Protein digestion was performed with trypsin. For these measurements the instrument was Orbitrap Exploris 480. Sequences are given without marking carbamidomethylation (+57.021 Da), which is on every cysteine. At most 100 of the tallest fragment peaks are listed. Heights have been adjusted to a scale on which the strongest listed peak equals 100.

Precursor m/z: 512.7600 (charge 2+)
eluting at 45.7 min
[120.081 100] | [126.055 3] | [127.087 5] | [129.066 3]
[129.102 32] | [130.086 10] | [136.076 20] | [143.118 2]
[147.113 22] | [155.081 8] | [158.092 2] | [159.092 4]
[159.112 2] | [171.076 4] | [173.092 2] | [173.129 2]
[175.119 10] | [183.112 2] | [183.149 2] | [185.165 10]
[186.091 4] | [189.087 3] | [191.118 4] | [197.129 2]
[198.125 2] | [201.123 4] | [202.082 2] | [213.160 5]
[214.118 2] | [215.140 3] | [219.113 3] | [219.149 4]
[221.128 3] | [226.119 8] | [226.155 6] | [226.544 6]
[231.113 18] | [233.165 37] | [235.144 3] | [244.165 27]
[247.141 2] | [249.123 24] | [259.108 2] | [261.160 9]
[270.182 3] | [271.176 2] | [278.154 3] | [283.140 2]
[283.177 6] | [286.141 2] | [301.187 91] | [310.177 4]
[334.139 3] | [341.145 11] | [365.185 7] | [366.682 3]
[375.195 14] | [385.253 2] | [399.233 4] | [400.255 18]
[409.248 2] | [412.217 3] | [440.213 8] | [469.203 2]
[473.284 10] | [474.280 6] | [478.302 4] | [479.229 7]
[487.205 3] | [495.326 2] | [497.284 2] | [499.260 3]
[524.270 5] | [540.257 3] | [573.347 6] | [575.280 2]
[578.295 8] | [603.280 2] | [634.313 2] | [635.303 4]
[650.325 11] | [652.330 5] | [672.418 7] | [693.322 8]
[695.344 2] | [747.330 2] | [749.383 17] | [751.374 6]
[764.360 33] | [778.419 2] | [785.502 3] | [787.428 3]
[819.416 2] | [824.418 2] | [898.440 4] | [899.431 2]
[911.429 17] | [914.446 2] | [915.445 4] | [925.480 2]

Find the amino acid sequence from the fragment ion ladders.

Given a precursor m/z of 512.7600 and a charge of 2+, the neutral mass equals 1023.505 Da.

From the C-terminus, the y series, with water plus one proton (19.018) as its origin:
y1 147.113: +128.095 = K
y2 278.154: +131.041 = M
y3 365.185: +87.031 = S
y4 479.229: +114.044 = N
y5 578.295: +99.066 = V
y6 693.322: +115.027 = D
y7 764.360: +71.038 = A
y8 911.429: +147.069 = F
Step from the last y ion to MH+: 113.08 = L/I

The matched peptide reads IFADVNSMK and has a calculated mass of 1023.506 Da. Caveat: nothing in these steps tells L from I.

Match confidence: 99%
Fragment annotation: F immonium at 120.081, y1-H2O at 129.102, y1-NH3 at 130.086, y1 at 147.113, y4-H2O++ at 231.113, a2 at 233.165, b2 at 261.160, y2 at 278.154, int(ADV) at 286.141, int(FAD) at 334.139, y3 at 365.185, y4 at 479.229, y5 at 578.295, y6 at 693.322, y7-NH3 at 747.330, y7 at 764.360, y8 at 911.429